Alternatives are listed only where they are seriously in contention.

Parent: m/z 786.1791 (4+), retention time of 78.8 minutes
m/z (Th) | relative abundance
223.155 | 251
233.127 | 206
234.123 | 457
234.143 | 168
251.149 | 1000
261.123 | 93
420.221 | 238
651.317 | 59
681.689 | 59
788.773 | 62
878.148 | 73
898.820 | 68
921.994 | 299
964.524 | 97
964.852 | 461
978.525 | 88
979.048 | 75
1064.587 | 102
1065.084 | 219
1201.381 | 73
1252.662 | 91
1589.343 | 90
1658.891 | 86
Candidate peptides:
- LHPYKDFIATLGKLSGLHGQDLFGIWSK, probability 60%
Measured neutral mass: 3140.687 Da
Assignments:
  223.155 a2
  233.127 internal-PY-CO
  234.143 y2
  251.149 b2
  261.123 internal-PY
  420.221 y3
  921.994 y17^2
  964.524 y26^3
  978.525 y18^2
  1064.587 y20^2
  1065.084 y20^2+i

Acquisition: Taxonomy: Homo sapiens. Recorded for this sample: material: urine; method: MStern blot, Q Exactive, 75 min gradient, DDA. Digestion protease: trypsin. The peptide ions were fragmented by HCD.